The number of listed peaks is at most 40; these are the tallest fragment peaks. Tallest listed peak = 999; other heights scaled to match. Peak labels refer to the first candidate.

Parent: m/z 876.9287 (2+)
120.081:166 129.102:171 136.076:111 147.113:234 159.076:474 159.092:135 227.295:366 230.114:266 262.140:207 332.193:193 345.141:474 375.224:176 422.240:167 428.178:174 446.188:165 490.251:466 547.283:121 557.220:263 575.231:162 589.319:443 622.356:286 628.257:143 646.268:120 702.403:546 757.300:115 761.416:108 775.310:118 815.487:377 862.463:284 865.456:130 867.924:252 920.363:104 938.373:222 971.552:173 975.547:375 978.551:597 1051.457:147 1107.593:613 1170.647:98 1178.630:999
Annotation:
y5 547.283
y7 761.416
y8 862.463
y9 975.547
precursor-18^2 867.924
Assignment: SDVDM[Oxidation]DVLTTLSLGDR (65%) / other (35%)
Neutral mass: 1751.843 Da

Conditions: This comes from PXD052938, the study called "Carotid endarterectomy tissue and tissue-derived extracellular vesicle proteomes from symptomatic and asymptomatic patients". Sample species: Homo sapiens. Cleaved with trypsin. Run on Orbitrap Exploris 480, fragmented with HCD.